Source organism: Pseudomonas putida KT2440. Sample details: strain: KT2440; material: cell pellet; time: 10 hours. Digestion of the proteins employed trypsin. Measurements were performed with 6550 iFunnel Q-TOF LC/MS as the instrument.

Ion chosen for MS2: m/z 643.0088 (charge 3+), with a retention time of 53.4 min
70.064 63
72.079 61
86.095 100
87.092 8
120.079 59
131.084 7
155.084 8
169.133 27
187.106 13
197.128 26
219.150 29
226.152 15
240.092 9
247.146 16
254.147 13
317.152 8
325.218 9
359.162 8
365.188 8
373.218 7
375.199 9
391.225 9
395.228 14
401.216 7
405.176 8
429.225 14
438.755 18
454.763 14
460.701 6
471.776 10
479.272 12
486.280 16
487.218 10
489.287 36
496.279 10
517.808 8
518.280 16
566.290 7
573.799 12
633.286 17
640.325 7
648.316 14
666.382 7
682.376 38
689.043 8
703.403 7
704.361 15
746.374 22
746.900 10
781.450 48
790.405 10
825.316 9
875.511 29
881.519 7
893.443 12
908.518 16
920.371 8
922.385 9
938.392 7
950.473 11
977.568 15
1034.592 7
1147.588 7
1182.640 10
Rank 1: VFQEEIFGPVVSVTTFK
Posterior probability: 0.99
Mods: none
Chemical formula: C92H139N19O26
Calculated monoisotopic mass: 1926.0139 Da
Precursor mass error: -4.8 ppm
Explained intensity: 64%
Protein's organism: Pseudomonas putida
Neutral mass: 1926.005 Da
Fragment matches:
70.064 63 imm(P)
72.079 61 imm(V)
86.095 100 imm(L/I)
87.092 8 ?
120.079 59 imm(F)
131.084 7 ?
155.084 8 ?
169.133 27 PV-CO internal
187.106 13 VS internal
197.128 26 PV internal
219.150 29 a2
226.152 15 ?
240.092 9 ?
247.146 16 b2
254.147 13 ?
317.152 8 ?
325.218 9 ?
359.162 8 ?
365.188 8 ?
373.218 7 ?
375.199 9 b3
391.225 9 y7++
395.228 14 y3
401.216 7 FGPV internal
405.176 8 FQE internal
429.225 14 ?
438.755 18 ?
454.763 14 ?
460.701 6 ?
471.776 10 ?
479.272 12 ?
486.280 16 ?
487.218 10 b4-NH3
489.287 36 y9++
496.279 10 y4
517.808 8 ?
518.280 16 y14+++
566.290 7 ?
573.799 12 ?
633.286 17 b5
640.325 7 ?
648.316 14 ?
666.382 7 ?
682.376 38 y6
689.043 8 ?
703.403 7 y13-H2O++
704.361 15 ?
746.374 22 b6
746.900 10 ?
781.450 48 y7
790.405 10 ?
825.316 9 ?
875.511 29 ?
881.519 7 ?
893.443 12 b7
908.518 16 ?
920.371 8 ?
922.385 9 ?
938.392 7 ?
950.473 11 b8
977.568 15 y9
1034.592 7 y10
1147.588 7 ?
1182.640 10 ?